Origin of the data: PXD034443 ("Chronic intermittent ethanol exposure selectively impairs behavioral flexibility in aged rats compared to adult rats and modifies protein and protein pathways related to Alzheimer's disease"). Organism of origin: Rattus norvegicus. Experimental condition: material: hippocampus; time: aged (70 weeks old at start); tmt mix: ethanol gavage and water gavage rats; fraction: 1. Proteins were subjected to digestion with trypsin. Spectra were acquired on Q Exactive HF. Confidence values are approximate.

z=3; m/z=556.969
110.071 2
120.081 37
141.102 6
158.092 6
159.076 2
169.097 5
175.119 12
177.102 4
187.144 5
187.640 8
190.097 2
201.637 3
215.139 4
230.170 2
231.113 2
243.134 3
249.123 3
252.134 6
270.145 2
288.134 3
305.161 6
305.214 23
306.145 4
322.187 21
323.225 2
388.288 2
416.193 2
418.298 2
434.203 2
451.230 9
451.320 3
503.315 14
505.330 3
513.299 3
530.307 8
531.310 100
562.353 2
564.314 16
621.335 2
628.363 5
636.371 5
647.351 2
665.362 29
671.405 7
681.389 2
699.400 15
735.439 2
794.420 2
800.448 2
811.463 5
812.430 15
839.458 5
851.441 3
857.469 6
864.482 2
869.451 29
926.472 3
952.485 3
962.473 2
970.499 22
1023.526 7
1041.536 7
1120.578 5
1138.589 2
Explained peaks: {"175.12": "y1", "322.19": "y2", "451.23": "y3", "564.31": "y4", "665.36": "y5", "812.43": "y6", "869.45": "y7", "970.50": "y8", "1041.54": "y9", "1138.59": "y10", "531.31": "b2", "628.36": "b3", "699.40": "b4", "800.45": "b5", "857.47": "b6", "158.09": "y1-NH3", "305.16": "y2-NH3", "434.20": "y3-NH3", "647.35": "y5-H2O", "794.42": "y6-H2O", "851.44": "y7-H2O", "952.49": "y8-H2O", "1023.53": "y9-H2O", "1120.58": "y10-H2O", "513.30": "b2-H2O", "681.39": "b4-H2O", "839.46": "b6-H2O", "503.32": "a2", "671.41": "a4", "141.10": "internal PA-CO", "159.08": "internal TG", "169.10": "internal PA", "187.14": "internal TL-CO", "215.14": "internal TL", "231.11": "internal FT-H2O", "243.13": "internal LE", "249.12": "internal FT", "252.13": "internal PAT-H2O", "270.15": "internal PAT", "288.13": "internal TGF-H2O", "306.15": "internal TGF", "120.08": "imm(F)", "305.21": "whole tag"}
Proposed peptide: [TMTpro]-PEPATGFTLEFR
Assignment confidence: confident
Not ruled out: none close
Calculated monoisotopic mass: 1667.8844 Da
Explained intensity: 87%
Cleavages seen: 10 of 11
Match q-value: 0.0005
From protein: Fascin (Fscn1, P85845)
Residues: 206-217
Organism: Rattus norvegicus
Precursor neutral mass: 1667.885 Da
Order not fixed by the main ion series: P1-E2